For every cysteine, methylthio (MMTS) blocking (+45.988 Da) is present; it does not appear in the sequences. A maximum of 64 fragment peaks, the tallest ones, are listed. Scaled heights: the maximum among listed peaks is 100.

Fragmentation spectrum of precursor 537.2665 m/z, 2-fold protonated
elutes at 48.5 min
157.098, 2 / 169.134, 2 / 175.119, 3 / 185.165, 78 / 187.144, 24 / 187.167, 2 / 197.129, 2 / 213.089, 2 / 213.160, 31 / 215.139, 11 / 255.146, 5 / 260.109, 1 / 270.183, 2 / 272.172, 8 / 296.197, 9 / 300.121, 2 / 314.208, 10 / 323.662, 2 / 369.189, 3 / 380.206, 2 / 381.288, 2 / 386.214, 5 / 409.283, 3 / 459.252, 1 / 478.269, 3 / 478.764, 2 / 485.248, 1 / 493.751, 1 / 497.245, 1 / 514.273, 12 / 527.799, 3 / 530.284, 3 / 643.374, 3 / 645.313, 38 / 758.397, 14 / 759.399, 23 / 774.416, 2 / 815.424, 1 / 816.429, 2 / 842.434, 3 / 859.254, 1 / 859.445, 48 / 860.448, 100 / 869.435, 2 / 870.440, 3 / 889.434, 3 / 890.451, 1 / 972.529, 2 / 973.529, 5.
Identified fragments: 157.098: a2; 175.119: y1; 300.121: b3; 459.252: y3; 493.751: y8^2; 530.284: y4; 643.374: y5; 774.416: y6; 889.434: y7
Ranking:
- SPDMLAHFR, fairly high
Modified residues: none
Chemical formula: C47H72N14O13S
Calculated mass: 1072.5124 Da
Mass error: +5.6 ppm
Protein: AP-1 complex subunit gamma (Ap1g1, A0A8I5Y697)
Taxon: Rattus norvegicus
Observed mass: 1072.518 Da
Residues the ladder does not order: H7-F8
Further peaks fit a co-eluting peptide: VITIMQNPR, charge 2, m/z 536.30; its peaks: 213.160: b2; 272.172: y2; 314.208: b3; 386.214: y3; 514.273: y4; 645.313: y5; 859.445: y7

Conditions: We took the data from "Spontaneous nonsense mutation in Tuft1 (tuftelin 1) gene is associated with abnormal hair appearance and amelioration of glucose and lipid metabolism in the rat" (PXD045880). Sample: Rattus norvegicus. Conditions of this sample: strain: BXH6 recombinant inbred; material: liver; genotype: Tuft1 nonsense mutant. Protease: trypsin. Instrument used: Orbitrap Exploris 480. Fragmentation used: HCD.